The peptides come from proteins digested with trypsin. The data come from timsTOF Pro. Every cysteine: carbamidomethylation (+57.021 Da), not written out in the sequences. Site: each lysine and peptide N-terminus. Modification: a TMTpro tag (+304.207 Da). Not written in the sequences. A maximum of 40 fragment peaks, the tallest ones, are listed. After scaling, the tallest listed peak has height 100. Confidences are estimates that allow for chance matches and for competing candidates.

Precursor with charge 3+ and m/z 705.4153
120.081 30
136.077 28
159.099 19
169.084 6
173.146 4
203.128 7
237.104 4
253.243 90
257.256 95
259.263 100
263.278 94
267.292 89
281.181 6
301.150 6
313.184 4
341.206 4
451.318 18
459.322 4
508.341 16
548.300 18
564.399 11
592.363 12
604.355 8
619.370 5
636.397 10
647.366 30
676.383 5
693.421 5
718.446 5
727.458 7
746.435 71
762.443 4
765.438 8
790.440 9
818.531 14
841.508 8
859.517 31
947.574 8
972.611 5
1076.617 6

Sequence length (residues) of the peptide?
It has 13 residues.

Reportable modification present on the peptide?
No, nothing to report.

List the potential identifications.
QDVVILDSVNYIK (confidence 99%)

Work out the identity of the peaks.
  746.435 b4
  859.517 b5
  647.366 b3
  136.077 imm(Y)
  548.300 b2
  451.318 y1
  564.399 y2
  841.508 y4
  727.458 y3
  301.150 internal SVN
  619.370 a3
Probably co-isolated: ISSLLEEQFQQGK, charge 3, m/z 705.73; its peaks: y2 508.341, b3 592.363, y3 636.397, b5 818.531, b6 947.574, b7 1076.617